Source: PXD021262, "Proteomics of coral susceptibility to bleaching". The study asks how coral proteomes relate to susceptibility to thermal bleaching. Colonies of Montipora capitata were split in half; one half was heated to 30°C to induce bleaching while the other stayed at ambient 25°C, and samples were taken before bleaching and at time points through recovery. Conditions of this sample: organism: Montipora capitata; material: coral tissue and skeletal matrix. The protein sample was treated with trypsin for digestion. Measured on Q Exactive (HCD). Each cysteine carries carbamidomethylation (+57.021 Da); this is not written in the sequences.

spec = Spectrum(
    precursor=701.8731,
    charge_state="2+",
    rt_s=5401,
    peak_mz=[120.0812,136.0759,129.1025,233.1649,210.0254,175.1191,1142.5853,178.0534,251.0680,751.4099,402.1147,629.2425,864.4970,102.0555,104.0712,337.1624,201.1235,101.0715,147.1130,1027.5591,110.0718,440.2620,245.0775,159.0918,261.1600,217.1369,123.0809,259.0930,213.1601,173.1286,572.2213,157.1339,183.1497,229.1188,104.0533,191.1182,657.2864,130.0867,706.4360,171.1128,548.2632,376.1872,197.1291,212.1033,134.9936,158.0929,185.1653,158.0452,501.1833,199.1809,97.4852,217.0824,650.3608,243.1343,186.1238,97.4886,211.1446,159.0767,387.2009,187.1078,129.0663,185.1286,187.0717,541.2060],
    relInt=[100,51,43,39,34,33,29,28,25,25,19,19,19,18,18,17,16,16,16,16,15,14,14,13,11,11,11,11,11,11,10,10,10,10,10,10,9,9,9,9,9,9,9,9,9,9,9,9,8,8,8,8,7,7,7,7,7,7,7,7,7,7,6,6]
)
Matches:
1. FIDYLTNVYVR, secure, 99%
Modified residues: none | Elemental formula: C67H99N15O18 | Calculated monoisotopic mass: 1401.7293 Da | Error: +1.7 ppm | Explained intensity: 35% | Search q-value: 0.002 | Observed mass: 1401.732 Da | Residues whose order the peaks leave open: F1-I2, N7-V10
Peak labels:
175.1191,y1
650.3608,y5
751.4099,y6
864.4970,y7
1027.5591,y8
1142.5853,y9
261.1600,b2
376.1872,b3
158.0929,y1-NH3
233.1649,a2
120.0812,immonium F
136.0759,immonium Y